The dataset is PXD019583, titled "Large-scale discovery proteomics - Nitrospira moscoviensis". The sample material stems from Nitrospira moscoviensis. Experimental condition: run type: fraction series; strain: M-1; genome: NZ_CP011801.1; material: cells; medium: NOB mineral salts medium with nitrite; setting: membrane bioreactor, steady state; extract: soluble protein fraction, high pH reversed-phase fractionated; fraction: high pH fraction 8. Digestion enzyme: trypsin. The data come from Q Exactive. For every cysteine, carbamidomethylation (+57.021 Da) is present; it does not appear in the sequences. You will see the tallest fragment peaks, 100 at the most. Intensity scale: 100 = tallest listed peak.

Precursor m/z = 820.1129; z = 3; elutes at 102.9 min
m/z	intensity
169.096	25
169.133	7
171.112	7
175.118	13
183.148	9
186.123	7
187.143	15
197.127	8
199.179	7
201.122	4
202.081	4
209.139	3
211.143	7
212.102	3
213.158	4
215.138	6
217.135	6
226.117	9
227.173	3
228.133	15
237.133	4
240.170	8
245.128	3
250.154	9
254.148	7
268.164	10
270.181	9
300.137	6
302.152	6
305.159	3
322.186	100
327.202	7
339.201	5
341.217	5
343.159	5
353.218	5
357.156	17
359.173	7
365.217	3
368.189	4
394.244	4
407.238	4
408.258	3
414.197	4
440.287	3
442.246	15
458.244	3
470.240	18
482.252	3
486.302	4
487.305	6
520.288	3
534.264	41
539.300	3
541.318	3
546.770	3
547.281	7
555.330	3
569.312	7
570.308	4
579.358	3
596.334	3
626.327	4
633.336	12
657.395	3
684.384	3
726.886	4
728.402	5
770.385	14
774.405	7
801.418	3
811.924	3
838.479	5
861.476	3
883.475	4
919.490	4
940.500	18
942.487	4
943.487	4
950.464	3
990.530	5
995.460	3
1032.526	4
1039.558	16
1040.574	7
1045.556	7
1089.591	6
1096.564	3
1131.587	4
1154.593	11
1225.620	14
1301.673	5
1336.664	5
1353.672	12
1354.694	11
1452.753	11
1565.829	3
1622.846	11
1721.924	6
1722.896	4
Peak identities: internal PA (169.096) | internal VP-CO (169.133) | internal GL (171.112) | y1+ (175.118) | internal PL-CO (183.148) | internal VP (197.127) | internal HV-CO (209.139) | internal PL (211.143) | internal LV (213.158) | internal VQ (228.133) | internal HV (237.133) | a3+ (240.170) | b3-H2O+ (250.154) | b3+ (268.164) | internal GLV (270.181) | internal PAM (300.137) | internal MGL (302.152) | y2-NH3+ (305.159) | y2+ (322.186) | internal GLVG (327.202) | internal IVQ (341.217) | internal ADVG (343.159) | internal PAMG (357.156) | b4+ (365.217) | internal VGLH (407.238) | internal VQAD (414.197) | y7++ (442.246) | internal PAMGL (470.240) | y9++ (520.288) | y4+ (534.264) | internal PAMGLV (569.312) | y5+ (633.336) | y13++ (726.886) | y6+ (770.385) | y14-H2O++ (774.405) | y15++ (811.924) | y16++ (861.476) | y7+ (883.475) | y8+ (940.500) | y9+ (1039.558) | y10+ (1154.593) | y11+ (1225.620) | y12-NH3+ (1336.664) | y12+ (1353.672) | y13+ (1452.753) | y14+ (1565.829) | y15+ (1622.846) | y16+ (1721.924)
Possible peptides:
1) GPLPAMGLVGIVQADVGLHVPDFR: secure
Molecular formula: C112H180N30O30S | Theoretical neutral mass: 2457.3202 Da | Precursor mass error: -1.4 ppm | Explained intensity: 68% | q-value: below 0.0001 | Source protein: Probable replication restart protein PriA (priA, A0A0K2G6Q3) | Species: Nitrospira moscoviensis | Stretches of unproven order: G1-L3, A5-L8, P21-D22